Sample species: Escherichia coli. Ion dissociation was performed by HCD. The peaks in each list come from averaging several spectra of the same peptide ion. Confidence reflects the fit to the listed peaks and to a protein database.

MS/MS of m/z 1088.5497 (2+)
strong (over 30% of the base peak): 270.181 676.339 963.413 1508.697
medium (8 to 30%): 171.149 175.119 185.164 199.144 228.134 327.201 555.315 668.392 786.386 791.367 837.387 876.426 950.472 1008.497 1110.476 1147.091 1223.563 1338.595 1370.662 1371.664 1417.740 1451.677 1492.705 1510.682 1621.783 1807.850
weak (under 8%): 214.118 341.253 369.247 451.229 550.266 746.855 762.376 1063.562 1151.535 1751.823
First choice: VVAVGEIGLDLFGDDPQFER
Est. probability: 99%
Alternative assignments: -
Elemental formula: C98H150N24O32 | Monoisotopic mass: 2175.0848 Da | Cleavages seen: 14 of 19 | Source protein: Uncharacterized metal-dependent hydrolase YjjV (yjjV, P39408) | Position in protein: 92-111 | Protein's organism: Escherichia coli | Order not fixed by the main ion series: G5-E6, G13-D14, P16-Q17, F18-E19
Matched peaks: y1 175.119; y3 451.229; y5 676.339; y6 791.367; y8 963.413; y9 1110.476; y10 1223.563; y11 1338.595; y12 1451.677; y13 1508.697; y14 1621.783; y16 1807.850; b2 199.144; b3 270.181; b4 369.247; b6 555.315; b7 668.392; a2 171.149; a4 341.253; int(AVG) 228.134; int(VAVG) 327.201